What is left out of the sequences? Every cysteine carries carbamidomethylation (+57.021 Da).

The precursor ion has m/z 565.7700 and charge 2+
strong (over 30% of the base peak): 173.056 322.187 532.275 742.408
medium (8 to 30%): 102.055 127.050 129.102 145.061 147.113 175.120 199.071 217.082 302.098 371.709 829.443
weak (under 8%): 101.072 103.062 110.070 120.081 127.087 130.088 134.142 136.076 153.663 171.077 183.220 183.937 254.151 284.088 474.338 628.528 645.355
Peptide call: GDESPLGAEGAK (0.99)
PTMs: none
Molecular formula: C46H75N13O20
Theoretical neutral mass: 1129.5251 Da
Precursor error: +0.3 ppm
Bonds covered: 6 of 11
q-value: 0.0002
Order not shown by the fragments: G1-D2, G7-A11
Peak identities:
  102.055 Imm-E
  129.102 y1-H2O
  130.088 y1-NH3
  145.061 a2
  147.113 y1
  173.056 b2
  199.071 ES-H2O internal
  217.082 ES internal
  284.088 b3-H2O
  302.098 b3
  371.709 y8++
  532.275 y6
  645.355 y7
  742.408 y8
  829.443 y9

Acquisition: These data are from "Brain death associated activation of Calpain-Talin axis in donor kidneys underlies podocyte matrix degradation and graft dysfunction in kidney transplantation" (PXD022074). The specimen is from Homo sapiens. The sample: run type: fraction series; material: kidney cortex biopsy, pooled; fraction: gel slice 07. Protein digestion was performed with trypsin. MS/MS acquired on Q Exactive HF.